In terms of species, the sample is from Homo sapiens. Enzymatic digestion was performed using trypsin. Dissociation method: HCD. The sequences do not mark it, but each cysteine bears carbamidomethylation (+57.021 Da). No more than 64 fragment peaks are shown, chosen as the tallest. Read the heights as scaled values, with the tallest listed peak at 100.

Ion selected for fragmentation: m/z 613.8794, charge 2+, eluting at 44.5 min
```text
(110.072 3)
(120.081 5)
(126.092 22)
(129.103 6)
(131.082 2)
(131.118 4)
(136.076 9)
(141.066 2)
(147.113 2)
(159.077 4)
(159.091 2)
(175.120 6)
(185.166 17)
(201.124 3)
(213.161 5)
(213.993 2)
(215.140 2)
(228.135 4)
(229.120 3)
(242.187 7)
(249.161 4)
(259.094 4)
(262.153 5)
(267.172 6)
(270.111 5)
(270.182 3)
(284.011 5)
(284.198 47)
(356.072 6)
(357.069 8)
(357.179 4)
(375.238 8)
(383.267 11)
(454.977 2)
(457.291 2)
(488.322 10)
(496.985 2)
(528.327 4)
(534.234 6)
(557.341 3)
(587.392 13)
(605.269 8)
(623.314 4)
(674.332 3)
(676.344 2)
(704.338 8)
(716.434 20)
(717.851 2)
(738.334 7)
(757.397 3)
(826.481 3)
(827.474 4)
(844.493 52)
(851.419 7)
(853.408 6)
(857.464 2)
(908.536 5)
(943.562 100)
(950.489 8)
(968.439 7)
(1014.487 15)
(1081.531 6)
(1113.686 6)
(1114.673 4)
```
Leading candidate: (ac)-IKVQEVILSR (90%) or IK(ac)VQEVILSR (5%)
Positional isomers that this scan does not fully resolve.
Monoisotopic mass: 1225.7394 Da
Mass error: +3.9 ppm
Bond coverage: 8 of 9
From protein: tRNA-splicing endonuclease subunit Sen2 (TSEN2, Q8NCE0)
Residues: 443-452
Measured neutral mass: 1225.744 Da
Explained peaks for the first candidate: 943.562 is y8, 844.493 is y7, 284.198 is b2, 716.434 is y6, 587.392 is y5, 383.267 is b3, 488.322 is y4, 375.238 is y3, 175.120 is y1, 267.172 is b2-NH3, 262.153 is y2, 827.474 is y7-NH3, 357.179 is int(VQE), 228.135 is int(VQ), 826.481 is y7-H2O, 201.124 is int(LS), 229.120 is int(EV)
Probably co-isolated: LVYLDLM(ox)ESK [z=2] - 147.113 is y1, 213.161 is b2, 623.314 is y5, 738.334 is y6, 851.419 is y7, 1014.487 is y8